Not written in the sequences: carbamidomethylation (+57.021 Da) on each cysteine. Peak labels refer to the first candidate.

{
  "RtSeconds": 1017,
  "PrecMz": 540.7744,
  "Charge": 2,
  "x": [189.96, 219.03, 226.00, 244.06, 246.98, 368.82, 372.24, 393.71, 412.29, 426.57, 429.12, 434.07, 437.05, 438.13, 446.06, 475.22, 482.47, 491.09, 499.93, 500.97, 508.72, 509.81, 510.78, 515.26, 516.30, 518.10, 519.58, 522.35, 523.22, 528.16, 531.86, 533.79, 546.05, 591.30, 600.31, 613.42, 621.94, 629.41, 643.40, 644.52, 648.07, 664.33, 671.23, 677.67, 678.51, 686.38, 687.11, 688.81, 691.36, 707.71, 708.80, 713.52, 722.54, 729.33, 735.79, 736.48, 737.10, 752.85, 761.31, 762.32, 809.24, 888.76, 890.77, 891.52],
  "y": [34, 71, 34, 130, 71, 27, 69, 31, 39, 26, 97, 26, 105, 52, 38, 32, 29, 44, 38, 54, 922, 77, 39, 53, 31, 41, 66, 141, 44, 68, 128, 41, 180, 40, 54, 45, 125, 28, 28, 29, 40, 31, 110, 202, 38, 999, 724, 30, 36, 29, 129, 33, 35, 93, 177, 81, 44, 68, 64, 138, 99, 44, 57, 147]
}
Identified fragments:
189.96	b1
226.00	y2-H2O
244.06	y2
372.24	y3
528.16	b4-H2O
531.86	precursor-H2O++
546.05	b4
762.32	y6
809.24	a6
891.52	y7
Putative peptide: (+42.01)-M(+15.99)ENLYKPK
Match confidence: 0.98
Other candidates: -
Chemical formula: C48H77N11O15S
Precursor error: +2.0 ppm
Share of listed intensity explained: 15%
Backbone bonds with an ion: 5 of 7
Source protein: Glycosyltransferase involved in cell wall biosynthesis (C8U37_10237, A0A2T5IQ29)
Neutral mass: 1079.534 Da
Order not fixed by the main ion series: N3-L4, P7-K8

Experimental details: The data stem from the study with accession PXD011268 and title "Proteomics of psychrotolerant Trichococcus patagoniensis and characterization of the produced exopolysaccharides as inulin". Organism(s): Trichococcus patagoniensis. Digested with trypsin. Fragmentation was carried out by CID, with LTQ Orbitrap as the instrument. Fragment m/z values are accurate only to about 0.5.